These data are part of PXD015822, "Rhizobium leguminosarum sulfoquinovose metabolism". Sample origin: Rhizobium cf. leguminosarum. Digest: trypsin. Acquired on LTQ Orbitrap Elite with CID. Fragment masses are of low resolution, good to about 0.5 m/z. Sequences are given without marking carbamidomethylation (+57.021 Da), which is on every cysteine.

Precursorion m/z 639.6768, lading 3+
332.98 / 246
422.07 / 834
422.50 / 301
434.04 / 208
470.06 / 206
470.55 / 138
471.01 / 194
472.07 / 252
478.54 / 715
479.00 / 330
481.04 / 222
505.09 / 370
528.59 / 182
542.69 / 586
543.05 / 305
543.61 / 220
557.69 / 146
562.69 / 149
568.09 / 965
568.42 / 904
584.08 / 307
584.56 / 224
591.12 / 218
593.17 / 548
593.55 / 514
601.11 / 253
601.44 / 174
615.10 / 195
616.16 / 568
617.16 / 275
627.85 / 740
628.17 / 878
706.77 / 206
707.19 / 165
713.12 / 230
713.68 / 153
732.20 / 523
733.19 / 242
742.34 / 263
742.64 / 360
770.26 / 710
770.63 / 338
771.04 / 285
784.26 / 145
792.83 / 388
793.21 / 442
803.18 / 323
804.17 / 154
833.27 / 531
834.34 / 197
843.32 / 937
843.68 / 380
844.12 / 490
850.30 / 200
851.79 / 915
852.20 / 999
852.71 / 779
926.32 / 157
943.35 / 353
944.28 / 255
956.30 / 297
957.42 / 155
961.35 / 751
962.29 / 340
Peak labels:
y3 +DAK: 332.98
y4 +T: 434.04
y5 +A: 505.09
y7 +VQ: 732.20
y8 +T: 833.27
y9 +Q: 961.35
y9++: 481.04
b5: 601.11
b8 +GNA: 843.32
b8++: 422.07
b9 +I: 956.30
b9++: 478.54
b10++ +Q: 542.69
b11++ +T: 593.17
b13++ +VQ: 706.77
b14++ +A: 742.34
b15++ +T: 792.83
b16++ +D: 850.30
y7 iso1: 733.19
y8 iso1: 834.34
b9 iso1: 957.42
y9 iso1: 962.29
Rank 1: RPIYAGNAIQTVQATDAK
Confidence: 0.99
Molecular formula: C83H137N25O27
Explained intensity: 36%
Bonds covered: 9 of 17
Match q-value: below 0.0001
Measured neutral mass: 1916.009 Da
Order not fixed by the main ion series: R1-A5, G6-A8, V12-Q13, A17-K18